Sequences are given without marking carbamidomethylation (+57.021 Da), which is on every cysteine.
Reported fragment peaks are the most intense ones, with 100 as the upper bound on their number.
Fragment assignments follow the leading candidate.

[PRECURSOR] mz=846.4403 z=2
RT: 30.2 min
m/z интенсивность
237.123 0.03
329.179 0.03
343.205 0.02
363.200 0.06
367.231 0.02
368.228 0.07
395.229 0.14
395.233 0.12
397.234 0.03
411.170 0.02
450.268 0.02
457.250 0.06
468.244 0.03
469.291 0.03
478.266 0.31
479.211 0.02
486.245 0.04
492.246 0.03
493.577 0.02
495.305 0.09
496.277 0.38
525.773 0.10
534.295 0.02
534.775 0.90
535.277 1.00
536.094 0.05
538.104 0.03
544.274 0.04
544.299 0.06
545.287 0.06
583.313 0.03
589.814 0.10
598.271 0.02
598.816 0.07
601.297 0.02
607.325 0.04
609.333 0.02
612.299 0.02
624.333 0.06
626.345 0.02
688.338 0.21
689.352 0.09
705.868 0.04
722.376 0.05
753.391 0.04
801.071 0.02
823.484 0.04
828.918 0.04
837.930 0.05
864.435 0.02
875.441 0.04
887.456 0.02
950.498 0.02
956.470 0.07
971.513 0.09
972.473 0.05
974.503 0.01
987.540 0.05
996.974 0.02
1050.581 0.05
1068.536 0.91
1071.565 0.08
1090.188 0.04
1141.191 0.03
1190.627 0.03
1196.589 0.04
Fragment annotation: 457.25 (y(4)), 544.27 (y(5) +S), 601.30 (y(6) +G), 688.34 (y(7) +S), 486.25 (y(10)^2+ +PSV), 1068.54 (y(11) +P), 534.78 (y(11)^2+), 1196.59 (y(12) +Q), 598.82 (y(12)^2+), 705.87 (y(14)^2+ +LT), 395.23 (b(4)), 496.28 (b(5) +T), 624.33 (b(6) +Q), 525.77 (y(11)-H2O^2+), 478.27 (b(5)-H2O), 887.46 (b(9)-H2O), 367.23 (a(4)), 837.93 (prec-NH3^2+), 468.24 (internal-PPSVS), 535.28 (y(11)^2+ M+1)
Proposed peptide: (-17.03)-QAVLTQPPSVSGSPGQR
Chance of being right: 99%
Elemental formula: C72H118N22O25 | Precursor mass error: +1.3 ppm | Bonds covered: 9 of 16 | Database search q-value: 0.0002 | Observed mass: 1690.866 Da | Order not fixed by the main ion series: Q1-V3, P8-V10, P14-R17

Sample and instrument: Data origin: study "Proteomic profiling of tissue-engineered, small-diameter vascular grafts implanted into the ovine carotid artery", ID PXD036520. organism=Ovis aries. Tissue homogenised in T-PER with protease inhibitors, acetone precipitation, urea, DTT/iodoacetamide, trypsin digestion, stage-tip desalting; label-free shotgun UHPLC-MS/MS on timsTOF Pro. The digest was prepared with trypsin. Measurements were performed with timsTOF Pro as the instrument.